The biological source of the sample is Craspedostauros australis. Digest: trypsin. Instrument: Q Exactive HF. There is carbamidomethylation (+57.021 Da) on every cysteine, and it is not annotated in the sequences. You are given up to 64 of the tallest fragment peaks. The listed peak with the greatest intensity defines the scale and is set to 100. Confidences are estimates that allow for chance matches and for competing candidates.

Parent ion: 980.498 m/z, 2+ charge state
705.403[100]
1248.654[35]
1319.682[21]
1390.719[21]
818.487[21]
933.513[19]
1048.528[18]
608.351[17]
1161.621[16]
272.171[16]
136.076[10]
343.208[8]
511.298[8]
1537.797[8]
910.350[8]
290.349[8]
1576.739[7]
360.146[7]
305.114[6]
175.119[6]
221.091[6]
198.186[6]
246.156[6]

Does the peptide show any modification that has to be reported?
Negative.

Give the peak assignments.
[(175.119, "y1"), (272.171, "y2"), (343.208, "y3"), (511.298, "y5"), (608.351, "y6"), (705.403, "y7"), (818.487, "y8"), (933.513, "y9"), (1161.621, "y11"), (1248.654, "y12"), (1319.682, "y13"), (1390.719, "y14"), (1537.797, "y15"), (221.091, "b2"), (136.076, "imm Y")]

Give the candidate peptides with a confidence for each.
{"YGTTFAASLDDLPPPAAPR": 0.99}

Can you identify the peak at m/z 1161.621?
The peak at m/z 1161.621 comes from y11, that is, the last 11 residues (LDDLPPPAAPR), charge 1+.